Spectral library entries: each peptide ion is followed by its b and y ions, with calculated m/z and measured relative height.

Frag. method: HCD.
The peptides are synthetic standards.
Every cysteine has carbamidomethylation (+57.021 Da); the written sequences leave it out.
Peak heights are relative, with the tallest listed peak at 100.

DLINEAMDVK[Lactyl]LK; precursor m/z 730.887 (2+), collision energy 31
> m/z: 147.113 | I: 20 (y1+)
> m/z: 229.118 | I: 100 (b2+)
> m/z: 260.197 | I: 12 (y2+)
> m/z: 342.202 | I: 19 (b3+)
> m/z: 403.228 | I: 2 (y6++)
> m/z: 456.245 | I: 8 (b4+)
> m/z: 460.313 | I: 33 (y3+)
> m/z: 559.381 | I: 23 (y4+)
> m/z: 560.289 | I: 4 (y9++)
> m/z: 585.288 | I: 10 (b5+)
> m/z: 616.831 | I: 1 (y10++)
> m/z: 656.325 | I: 2 (b6+)
> m/z: 673.373 | I: 1 (y11++)
> m/z: 674.408 | I: 24 (y5+)
> m/z: 787.365 | I: 1 (b7+)
> m/z: 805.449 | I: 37 (y6+)
> m/z: 876.486 | I: 45 (y7+)
> m/z: 902.392 | I: 1 (b8+)
> m/z: 1005.529 | I: 21 (y8+)
> m/z: 1119.571 | I: 56 (y9+)
> m/z: 1201.577 | I: 1 (b10+)
> m/z: 1232.656 | I: 9 (y10+)

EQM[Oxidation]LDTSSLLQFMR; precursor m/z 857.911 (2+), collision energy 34
> m/z: 175.119 | I: 24 (y1+)
> m/z: 258.108 | I: 24 (b2+)
> m/z: 306.159 | I: 13 (y2+)
> m/z: 405.144 | I: 14 (b3+)
> m/z: 453.228 | I: 29 (y3+)
> m/z: 518.228 | I: 2 (b4+)
> m/z: 581.286 | I: 29 (y4+)
> m/z: 694.370 | I: 33 (y5+)
> m/z: 807.455 | I: 16 (y6+)
> m/z: 894.487 | I: 38 (y7+)
> m/z: 981.519 | I: 52 (y8+)
> m/z: 1082.566 | I: 83 (y9+)
> m/z: 1197.593 | I: 100 (y10+)
> m/z: 1310.677 | I: 52 (y11+)
> m/z: 1457.713 | I: 7 (y12+)

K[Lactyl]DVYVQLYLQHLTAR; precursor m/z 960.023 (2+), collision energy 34
> m/z: 175.119 | I: 18 (y1+)
> m/z: 246.156 | I: 5 (y2+)
> m/z: 316.150 | I: 60 (b2+)
> m/z: 347.204 | I: 12 (y3+)
> m/z: 415.219 | I: 100 (b3+)
> m/z: 460.288 | I: 11 (y4+)
> m/z: 578.282 | I: 23 (b4+)
> m/z: 597.347 | I: 22 (y5+)
> m/z: 671.385 | I: 2 (y11++)
> m/z: 677.350 | I: 7 (b5+)
> m/z: 725.405 | I: 23 (y6+)
> m/z: 805.409 | I: 4 (b6+)
> m/z: 838.489 | I: 32 (y7+)
> m/z: 918.493 | I: 4 (b7+)
> m/z: 1001.553 | I: 64 (y8+)
> m/z: 1114.637 | I: 52 (y9+)
> m/z: 1242.695 | I: 91 (y10+)
> m/z: 1341.764 | I: 54 (y11+)
> m/z: 1504.827 | I: 36 (y12+)
> m/z: 1603.896 | I: 5 (y13+)
> m/z: 1718.922 | I: 5 (y14+)

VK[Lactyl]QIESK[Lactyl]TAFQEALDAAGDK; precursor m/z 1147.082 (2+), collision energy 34
> m/z: 147.113 | I: 12 (y1+)
> m/z: 262.140 | I: 11 (y2+)
> m/z: 300.192 | I: 100 (b2+)
> m/z: 319.161 | I: 27 (y3+)
> m/z: 390.198 | I: 30 (y4+)
> m/z: 428.250 | I: 75 (b3+)
> m/z: 461.235 | I: 42 (y5+)
> m/z: 541.334 | I: 14 (b4+)
> m/z: 576.262 | I: 49 (y6+)
> m/z: 689.346 | I: 19 (y7+)
> m/z: 760.384 | I: 31 (y8+)
> m/z: 889.426 | I: 23 (y9+)
> m/z: 1017.485 | I: 11 (y10+)
> m/z: 1164.553 | I: 26 (y11+)
> m/z: 1235.590 | I: 15 (y12+)
> m/z: 1336.638 | I: 24 (y13+)
> m/z: 1623.786 | I: 14 (y15+)
> m/z: 1752.829 | I: 6 (y16+)

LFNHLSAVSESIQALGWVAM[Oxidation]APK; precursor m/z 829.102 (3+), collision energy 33
> m/z: 147.113 | I: 43 (y1+)
> m/z: 244.166 | I: 50 (y2+)
> m/z: 261.160 | I: 16 (b2+)
> m/z: 315.203 | I: 28 (y3+)
> m/z: 462.238 | I: 12 (y4+)
> m/z: 533.275 | I: 41 (y5+)
> m/z: 632.344 | I: 35 (y6+)
> m/z: 818.423 | I: 48 (y7+)
> m/z: 875.444 | I: 100 (y8+)
> m/z: 988.528 | I: 53 (y9+)
> m/z: 1059.566 | I: 37 (y10+)

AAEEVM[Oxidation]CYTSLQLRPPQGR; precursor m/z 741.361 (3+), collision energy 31
> m/z: 143.081 | I: 14 (b2+)
> m/z: 175.119 | I: 100 (y1+)
> m/z: 232.140 | I: 1 (y2+)
> m/z: 272.124 | I: 8 (b3+)
> m/z: 355.706 | I: 1 (y6++)
> m/z: 401.167 | I: 8 (b4+)
> m/z: 457.252 | I: 1 (y4+)
> m/z: 476.278 | I: 1 (y8++)
> m/z: 500.235 | I: 2 (b5+)
> m/z: 532.820 | I: 1 (y9++)
> m/z: 554.305 | I: 5 (y5+)
> m/z: 576.336 | I: 5 (y10++)
> m/z: 626.860 | I: 13 (y11++)
> m/z: 647.271 | I: 1 (b6+)
> m/z: 708.391 | I: 14 (y12++)
> m/z: 861.924 | I: 1 (y14++)
> m/z: 1252.712 | I: 1 (y11+)
> m/z: 1271.528 | I: 1 (b11+)
> m/z: 1399.587 | I: 1 (b12+)

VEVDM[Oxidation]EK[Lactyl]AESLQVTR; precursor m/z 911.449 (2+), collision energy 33
> m/z: 175.119 | I: 100 (y1+)
> m/z: 229.118 | I: 70 (b2+)
> m/z: 276.167 | I: 22 (y2+)
> m/z: 375.235 | I: 21 (y3+)
> m/z: 503.294 | I: 16 (y4+)
> m/z: 616.378 | I: 12 (y5+)
> m/z: 703.410 | I: 34 (y6+)
> m/z: 832.452 | I: 34 (y7+)
> m/z: 903.489 | I: 64 (y8+)
> m/z: 1103.605 | I: 23 (y9+)
> m/z: 1232.648 | I: 15 (y10+)

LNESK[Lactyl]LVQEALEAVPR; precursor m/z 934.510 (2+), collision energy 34
> m/z: 175.119 | I: 19 (y1+)
> m/z: 228.134 | I: 24 (b2+)
> m/z: 272.172 | I: 49 (y2+)
> m/z: 357.177 | I: 16 (b3+)
> m/z: 371.240 | I: 15 (y3+)
> m/z: 442.277 | I: 23 (y4+)
> m/z: 444.209 | I: 5 (b4+)
> m/z: 571.320 | I: 17 (y5+)
> m/z: 644.325 | I: 12 (b5+)
> m/z: 684.404 | I: 15 (y6+)
> m/z: 755.441 | I: 30 (y7+)
> m/z: 757.409 | I: 10 (b6+)
> m/z: 856.477 | I: 4 (b7+)
> m/z: 884.484 | I: 33 (y8+)
> m/z: 1012.542 | I: 90 (y9+)
> m/z: 1111.611 | I: 100 (y10+)
> m/z: 1224.695 | I: 74 (y11+)
> m/z: 1424.811 | I: 18 (y12+)
> m/z: 1511.843 | I: 20 (y13+)
> m/z: 1640.885 | I: 7 (y14+)

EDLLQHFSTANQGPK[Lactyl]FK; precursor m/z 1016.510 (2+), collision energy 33
> m/z: 147.113 | I: 20 (y1+)
> m/z: 245.077 | I: 82 (b2+)
> m/z: 294.181 | I: 43 (y2+)
> m/z: 358.161 | I: 100 (b3+)
> m/z: 471.245 | I: 26 (b4+)
> m/z: 494.297 | I: 13 (y3+)
> m/z: 591.350 | I: 69 (y4+)
> m/z: 599.304 | I: 6 (b5+)
> m/z: 648.372 | I: 78 (y5+)
> m/z: 717.362 | I: 23 (y12++)
> m/z: 721.339 | I: 6 (b13++)
> m/z: 736.362 | I: 42 (b6+)
> m/z: 776.430 | I: 9 (y6+)
> m/z: 883.431 | I: 26 (b7+)
> m/z: 890.473 | I: 35 (y7+)
> m/z: 961.510 | I: 26 (y8+)
> m/z: 970.463 | I: 12 (b8+)
> m/z: 1062.558 | I: 25 (y9+)
> m/z: 1071.510 | I: 6 (b9+)
> m/z: 1142.548 | I: 14 (b10+)
> m/z: 1149.590 | I: 87 (y10+)
> m/z: 1256.591 | I: 18 (b11+)
> m/z: 1296.658 | I: 83 (y11+)
> m/z: 1384.649 | I: 9 (b12+)
> m/z: 1433.717 | I: 62 (y12+)
> m/z: 1441.671 | I: 18 (b13+)
> m/z: 1538.723 | I: 11 (b14+)
> m/z: 1561.776 | I: 8 (y13+)

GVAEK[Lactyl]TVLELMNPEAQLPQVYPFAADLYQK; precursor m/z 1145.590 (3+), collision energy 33
> m/z: 147.113 | I: 23 (y1+)
> m/z: 157.097 | I: 9 (b2+)
> m/z: 228.134 | I: 22 (b3+)
> m/z: 275.171 | I: 13 (y2+)
> m/z: 357.177 | I: 64 (b4+)
> m/z: 438.235 | I: 20 (y3+)
> m/z: 666.346 | I: 19 (y5+)
> m/z: 737.383 | I: 13 (y6+)
> m/z: 757.409 | I: 17 (b7+)
> m/z: 808.420 | I: 28 (y7+)
> m/z: 999.536 | I: 16 (b9+)
> m/z: 1052.541 | I: 100 (y9+)
> m/z: 1112.620 | I: 28 (b10+)
> m/z: 1215.604 | I: 48 (y10+)
> m/z: 1314.673 | I: 17 (y11+)
> m/z: 1539.784 | I: 54 (y13+)
> m/z: 1539.797 | I: 54 (y26++)

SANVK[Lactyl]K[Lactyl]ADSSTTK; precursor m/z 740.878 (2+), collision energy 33
> m/z: 147.113 | I: 5 (y1+)
> m/z: 159.076 | I: 16 (b2+)
> m/z: 248.160 | I: 8 (y2+)
> m/z: 273.119 | I: 47 (b3+)
> m/z: 349.208 | I: 8 (y3+)
> m/z: 372.188 | I: 23 (b4+)
> m/z: 436.240 | I: 9 (y4+)
> m/z: 455.230 | I: 1 (y8++)
> m/z: 523.272 | I: 28 (y5+)
> m/z: 555.288 | I: 24 (y9++)
> m/z: 572.304 | I: 12 (b5+)
> m/z: 604.822 | I: 5 (y10++)
> m/z: 638.299 | I: 25 (y6+)
> m/z: 661.844 | I: 1 (y11++)
> m/z: 709.336 | I: 68 (y7+)
> m/z: 772.420 | I: 6 (b6+)
> m/z: 843.457 | I: 2 (b7+)
> m/z: 909.452 | I: 92 (y8+)
> m/z: 1109.568 | I: 100 (y9+)
> m/z: 1208.637 | I: 23 (y10+)
> m/z: 1322.680 | I: 8 (y11+)